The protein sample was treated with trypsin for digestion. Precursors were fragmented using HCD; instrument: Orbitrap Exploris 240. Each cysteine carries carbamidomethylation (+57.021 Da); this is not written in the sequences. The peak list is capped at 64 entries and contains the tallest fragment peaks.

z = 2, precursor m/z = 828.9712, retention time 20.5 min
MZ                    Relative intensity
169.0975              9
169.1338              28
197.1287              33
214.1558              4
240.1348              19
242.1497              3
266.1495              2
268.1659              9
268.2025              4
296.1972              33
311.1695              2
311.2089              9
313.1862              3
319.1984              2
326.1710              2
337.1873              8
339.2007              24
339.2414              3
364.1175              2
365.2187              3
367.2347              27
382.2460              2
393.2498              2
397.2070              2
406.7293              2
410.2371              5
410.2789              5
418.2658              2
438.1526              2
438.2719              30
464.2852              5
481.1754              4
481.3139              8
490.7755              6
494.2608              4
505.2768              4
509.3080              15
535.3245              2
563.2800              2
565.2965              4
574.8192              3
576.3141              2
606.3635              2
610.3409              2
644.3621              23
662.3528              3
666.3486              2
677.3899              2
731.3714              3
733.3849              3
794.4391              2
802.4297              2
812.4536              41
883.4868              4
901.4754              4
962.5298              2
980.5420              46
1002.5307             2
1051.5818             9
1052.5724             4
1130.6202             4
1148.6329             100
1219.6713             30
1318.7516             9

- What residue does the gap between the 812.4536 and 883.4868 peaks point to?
  A residue mass of 71.0371, that of alanine (A), matches the observed gap of 71.0332.

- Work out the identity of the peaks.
  319.1984 = y3, 418.2658 = y4, 644.3621 = y6, 812.4536 = y8, 883.4868 = y9, 980.5420 = y10, 490.7755 = y10^2, 1051.5818 = y11, 1148.6329 = y12, 574.8192 = y12^2, 1219.6713 = y13, 610.3409 = y13^2, 1318.7516 = y14, 240.1348 = b3, 339.2007 = b4, 438.2719 = b5, 509.3080 = b6, 606.3635 = b7, 794.4391 = y8-H2O, 962.5298 = y10-H2O, 1130.6202 = y12-H2O, 311.2089 = a4, 410.2789 = a5, 481.3139 = a6, 169.0975 = int(AP), 169.1338 = int(PV-CO), 197.1287 = int(PV), 266.1495 = int(PAP), 268.1659 = int(APV), 296.1972 = int(PVV), 326.1710 = int(PEV), 337.1873 = int(APAP), 367.2347 = int(APVV), 397.2070 = int(APEV), 464.2852 = int(PVVAP), 494.2608 = int(PAPEV), 505.2768 = int(PAPAPA), 535.3245 = int(PVVAPA), 563.2800 = int(PAPAPE), 565.2965 = int(PAPEVA)

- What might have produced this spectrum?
  - AAPVVAPAPAPAPEVATK - 0.99

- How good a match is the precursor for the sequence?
  The computed m/z is 828.9696; the error is therefore +1.9 ppm.